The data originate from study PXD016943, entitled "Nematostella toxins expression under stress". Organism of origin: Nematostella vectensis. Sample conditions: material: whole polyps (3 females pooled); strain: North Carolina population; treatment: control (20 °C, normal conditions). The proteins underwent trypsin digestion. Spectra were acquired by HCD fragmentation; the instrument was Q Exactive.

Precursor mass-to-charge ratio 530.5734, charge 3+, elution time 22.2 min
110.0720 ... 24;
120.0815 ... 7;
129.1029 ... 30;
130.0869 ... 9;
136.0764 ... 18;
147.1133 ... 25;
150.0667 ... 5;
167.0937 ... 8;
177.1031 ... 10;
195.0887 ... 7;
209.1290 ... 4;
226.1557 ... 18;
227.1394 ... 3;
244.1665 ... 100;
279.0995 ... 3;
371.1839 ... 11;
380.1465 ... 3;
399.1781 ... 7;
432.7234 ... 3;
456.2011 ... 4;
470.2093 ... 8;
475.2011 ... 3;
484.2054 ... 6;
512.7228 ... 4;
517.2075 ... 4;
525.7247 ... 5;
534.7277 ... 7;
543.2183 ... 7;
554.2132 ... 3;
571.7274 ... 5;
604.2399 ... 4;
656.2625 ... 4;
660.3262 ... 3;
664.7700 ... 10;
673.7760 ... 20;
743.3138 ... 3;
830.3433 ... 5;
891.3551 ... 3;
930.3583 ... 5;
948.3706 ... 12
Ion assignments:
| m/z | ion |
|---|---|
| 147.1133 | y1 |
| 244.1665 | y2 |
| 399.1781 | b4 |
| 456.2011 | b5 |
| 743.3138 | b8 |
| 830.3433 | b9 |
| 484.2054 | b10 2+ |
| 534.7277 | b11 2+ |
| 673.7760 | b13 2+ |
| 129.1029 | y1-H2O |
| 130.0869 | y1-NH3 |
| 226.1557 | y2-H2O |
| 227.1394 | y2-NH3 |
| 475.2011 | b10-H2O 2+ |
| 525.7247 | b11-H2O 2+ |
| 664.7700 | b13-H2O 2+ |
| 177.1031 | a2 |
| 371.1839 | a4 |
| 167.0937 | int(GH-CO) |
| 195.0887 | int(GH) |
| 279.0995 | int(YD) |
| 380.1465 | int(TYD) |
| 517.2075 | int(HTYD) |
| 110.0720 | Imm-H |
| 120.0815 | Imm-F |
| 136.0764 | Imm-Y |
Possible sequences: {"GFGHGGTESHTYDPK": "confident"}
Modifications: none | Formula: C69H96N20O24 | Precursor error: +4.9 ppm | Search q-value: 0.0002 | From protein: LIM zinc-binding domain-containing protein (NEMVEDRAFT_v1g132315, A7SUJ8) | Residues the ladder does not order: G1-H4, G6-E8, Y12-D13